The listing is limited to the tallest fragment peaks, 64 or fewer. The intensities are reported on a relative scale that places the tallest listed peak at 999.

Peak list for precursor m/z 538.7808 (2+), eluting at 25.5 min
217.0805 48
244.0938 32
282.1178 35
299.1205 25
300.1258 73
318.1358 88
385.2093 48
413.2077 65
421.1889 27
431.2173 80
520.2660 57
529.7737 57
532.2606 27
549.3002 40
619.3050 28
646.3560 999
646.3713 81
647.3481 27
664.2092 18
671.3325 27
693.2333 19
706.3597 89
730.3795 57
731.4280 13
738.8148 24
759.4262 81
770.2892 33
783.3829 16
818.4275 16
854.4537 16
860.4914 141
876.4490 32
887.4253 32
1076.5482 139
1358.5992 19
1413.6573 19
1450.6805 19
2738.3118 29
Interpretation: TDTLPAGFVR
Assignment confidence: 0.90
Matched intensity: 28%; Bond coverage: 4 of 9; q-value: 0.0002; Measured neutral mass: 1075.547 Da; Residues the ladder does not order: T1-D2, A6-R10
Assignments: 217.0805 (b2), 300.1258 (b3-H2O), 318.1358 (b3), 413.2077 (b4-H2O), 431.2173 (b4), 529.7737 (precursor-H2O++), 549.3002 (y5), 646.3713 (y6), 759.4262 (y7), 860.4914 (y8)

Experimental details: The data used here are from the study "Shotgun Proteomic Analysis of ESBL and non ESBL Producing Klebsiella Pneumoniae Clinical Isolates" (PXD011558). Taxonomy: Klebsiella pneumoniae subsp. pneumoniae KP5-1. Digestion of the proteins employed trypsin. Mass spectrometer used: TripleTOF 5600.